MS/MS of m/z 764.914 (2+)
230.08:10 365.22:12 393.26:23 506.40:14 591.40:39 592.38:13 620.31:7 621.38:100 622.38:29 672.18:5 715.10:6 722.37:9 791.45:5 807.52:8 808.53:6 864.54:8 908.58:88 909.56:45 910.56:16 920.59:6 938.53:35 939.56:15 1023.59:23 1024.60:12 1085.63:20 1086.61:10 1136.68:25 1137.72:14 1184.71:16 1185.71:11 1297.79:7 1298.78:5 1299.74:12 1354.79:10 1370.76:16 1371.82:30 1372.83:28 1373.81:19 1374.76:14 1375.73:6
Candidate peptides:
* (+229.16)-YLDTSEFVLGR, probability 99%
Monoisotopic mass: 1527.8136 Da
Explained intensity: 76%
Cleavages seen: 9 of 10
From protein: Mitochondrial import inner membrane translocase subunit (PECAL_6P17620, A0A8J2T0W3)
Stretches of unproven order: S5-E6
Ions assigned: 591.40 = y5, 807.52 = y7, 908.58 = y8, 1023.59 = y9, 1136.68 = y10, 393.26 = b1, 506.40 = b2, 621.38 = b3, 722.37 = b4, 938.53 = b6, 1085.63 = b7, 1184.71 = b8, 1297.79 = b9, 1354.79 = b10, 791.45 = b5-18, 920.59 = b6-18, 365.22 = a1, 592.38 = y5 iso1, 622.38 = b3 iso1, 909.56 = y8 iso1, 939.56 = b6 iso1, 1024.60 = y9 iso1, 1086.61 = b7 iso1, 1137.72 = y10 iso1, 1185.71 = b8 iso1, 1298.78 = b9 iso1

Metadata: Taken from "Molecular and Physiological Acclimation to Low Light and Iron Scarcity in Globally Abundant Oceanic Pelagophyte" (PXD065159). The sample was prepared from Pelagomonas calceolata. Sample conditions: strain: CCMP1756; material: cells; medium: Aquil synthetic seawater; mixed conditions: iron replete, deplete and resupply at high and low light, day and night, plus pooled reference; fraction: 10. Digestion of the proteins employed trypsin. Measured on LTQ Orbitrap Velos (CID). Expect fragment mass errors of up to 0.5 m/z.